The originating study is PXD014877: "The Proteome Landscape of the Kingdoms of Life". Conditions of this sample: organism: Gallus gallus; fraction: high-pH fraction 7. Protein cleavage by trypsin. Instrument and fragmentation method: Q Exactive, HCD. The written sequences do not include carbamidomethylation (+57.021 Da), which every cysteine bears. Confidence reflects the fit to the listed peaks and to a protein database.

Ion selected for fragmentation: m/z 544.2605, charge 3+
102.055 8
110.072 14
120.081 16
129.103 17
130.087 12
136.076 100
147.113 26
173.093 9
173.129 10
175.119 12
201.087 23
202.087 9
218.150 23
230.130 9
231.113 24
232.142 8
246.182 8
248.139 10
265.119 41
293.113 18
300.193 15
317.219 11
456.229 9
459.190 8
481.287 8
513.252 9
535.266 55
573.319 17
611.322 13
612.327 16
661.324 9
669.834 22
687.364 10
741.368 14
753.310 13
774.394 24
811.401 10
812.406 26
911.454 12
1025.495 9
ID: YEAEINHSNPLGMR 0.99
PTMs: none
Elemental formula: C69H107N21O23S
Theoretical neutral mass: 1629.7569 Da
Intensity explained: 49%
Cleavages seen: 7 of 13
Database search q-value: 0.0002
Residues the ladder does not order: Y1-E2, A3-I5, P10-M13
Fragment annotation:
  175.12 y1
  573.32 y5
  687.36 y6
  774.39 y7
  911.45 y8
  456.23 y8++
  1025.50 y9
  513.25 y9++
  669.83 y12++
  293.11 b2
  661.32 y12-NH3++
  265.12 a2
  173.09 internal EA-CO
  201.09 internal EA
  102.06 immonium E
  110.07 immonium H
  136.08 immonium Y